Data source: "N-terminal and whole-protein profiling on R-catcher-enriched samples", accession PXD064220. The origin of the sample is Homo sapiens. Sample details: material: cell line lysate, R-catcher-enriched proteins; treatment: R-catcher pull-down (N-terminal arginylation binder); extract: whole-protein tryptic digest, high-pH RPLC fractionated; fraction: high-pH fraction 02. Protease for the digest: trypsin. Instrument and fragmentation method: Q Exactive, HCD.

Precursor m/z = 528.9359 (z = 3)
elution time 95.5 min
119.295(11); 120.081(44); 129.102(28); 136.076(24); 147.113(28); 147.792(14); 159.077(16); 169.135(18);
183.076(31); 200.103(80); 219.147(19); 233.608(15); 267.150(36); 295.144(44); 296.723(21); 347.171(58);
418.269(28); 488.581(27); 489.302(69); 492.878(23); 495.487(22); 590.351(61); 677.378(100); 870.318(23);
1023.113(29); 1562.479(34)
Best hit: AQFFVEDASTASALK
Reliability: very strong
Molecular formula: C71H109N17O24; Theoretical neutral mass: 1583.7831 Da; Precursor error: +1.7 ppm; Share of listed intensity explained: 69%; Cleavages seen: 7 of 14; Observed mass: 1583.786 Da; Order taken from the database: A1-Q2, F4-A8, S12-L14
Peak annotations: 147.113 = y1+ | 418.269 = y4+ | 489.302 = y5+ | 590.351 = y6+ | 677.378 = y7+ | 200.103 = b2+ | 347.171 = b3+ | 129.102 = y1-H2O+ | 183.076 = b2-NH3+ | 159.077 = internal AS | 267.150 = internal FF-CO | 295.144 = internal FF | 120.081 = imm(F)